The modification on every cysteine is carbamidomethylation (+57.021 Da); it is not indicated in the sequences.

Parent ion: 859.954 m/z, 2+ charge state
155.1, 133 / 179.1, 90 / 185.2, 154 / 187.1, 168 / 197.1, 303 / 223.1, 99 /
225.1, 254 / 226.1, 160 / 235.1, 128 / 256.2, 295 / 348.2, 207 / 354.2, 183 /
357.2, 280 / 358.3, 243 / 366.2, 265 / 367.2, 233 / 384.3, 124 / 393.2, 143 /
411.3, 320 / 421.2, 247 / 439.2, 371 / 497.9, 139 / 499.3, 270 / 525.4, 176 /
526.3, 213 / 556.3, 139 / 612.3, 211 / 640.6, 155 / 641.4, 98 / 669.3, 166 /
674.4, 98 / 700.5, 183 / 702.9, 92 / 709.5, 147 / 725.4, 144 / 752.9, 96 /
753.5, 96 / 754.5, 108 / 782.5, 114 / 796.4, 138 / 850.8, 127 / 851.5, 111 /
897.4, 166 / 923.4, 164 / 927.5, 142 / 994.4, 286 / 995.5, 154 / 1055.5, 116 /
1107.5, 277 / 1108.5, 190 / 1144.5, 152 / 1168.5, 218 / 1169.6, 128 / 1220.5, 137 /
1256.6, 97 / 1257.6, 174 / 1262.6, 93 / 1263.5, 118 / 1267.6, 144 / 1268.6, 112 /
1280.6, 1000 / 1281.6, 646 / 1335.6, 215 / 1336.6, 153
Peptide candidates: {"TLSHPQQMALLDQTK(+8)": 0.99}
Modifications: a heavy SILAC label on K15
Cleavages seen: 12 of 14
Protein match: Talin-1 (TLN1, Q9Y490)
Protein positions: 1752-1766
Organism: Homo sapiens
Assignments:
y1+: 155.1
y2+: 256.2
y3+: 384.3
y4+: 499.3
y5+: 612.3
y6+: 725.4
y7+: 796.4
y8+: 927.5
y9+: 1055.5
y11+: 1280.6
y12++: 709.5
y13++: 752.9
b4+: 439.2
b8+: 923.4
b9+: 994.4
b9++: 497.9
b10+: 1107.5
b11+: 1220.5
b12+: 1335.6
y3-H2O+: 366.2
y11-H2O+: 1262.6
b2-H2O+: 197.1
b4-H2O+: 421.2
a2+: 187.1
a4+: 411.3
b9+ isotope: 995.5
b10+ isotope: 1108.5
y11+ isotope: 1281.6
b12+ isotope: 1336.6

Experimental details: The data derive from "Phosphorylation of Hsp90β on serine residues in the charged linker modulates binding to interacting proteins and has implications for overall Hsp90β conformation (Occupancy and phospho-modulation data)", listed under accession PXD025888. Source organism: Homo sapiens. The mass spectrometer used for acquisition was Orbitrap Fusion. Low-resolution MS/MS; allow 0.5 m/z on fragment masses.